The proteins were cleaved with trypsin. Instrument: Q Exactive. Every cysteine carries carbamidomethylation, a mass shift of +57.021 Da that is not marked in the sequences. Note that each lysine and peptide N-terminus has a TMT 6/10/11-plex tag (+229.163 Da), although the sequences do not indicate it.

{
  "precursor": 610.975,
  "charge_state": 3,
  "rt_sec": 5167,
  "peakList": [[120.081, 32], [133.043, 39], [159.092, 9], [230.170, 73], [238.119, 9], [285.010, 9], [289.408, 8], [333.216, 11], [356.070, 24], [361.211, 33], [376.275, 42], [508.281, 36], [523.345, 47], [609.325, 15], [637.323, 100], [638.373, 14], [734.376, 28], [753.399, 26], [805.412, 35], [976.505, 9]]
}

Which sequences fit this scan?
MFEPACLDDFK
How sure: confident, 99%

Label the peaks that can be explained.
y1 = 376.275; y2 = 523.345; y3 = 638.373; y4 = 753.399; b1 = 361.211; b2 = 508.281; b3 = 637.323; b4 = 734.376; b5 = 805.412; a1 = 333.216; a3 = 609.325; F immonium = 120.081; C(cam) immonium = 133.043; cleaved tag = 230.170

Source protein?
glutathione transferase (gstm.2, A8KBR8), residues 168 to 178 (shared; other genes: 1).

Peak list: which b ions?
b1, b2, b3, b4 and b5.

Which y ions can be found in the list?
y1, y2, y3 and y4.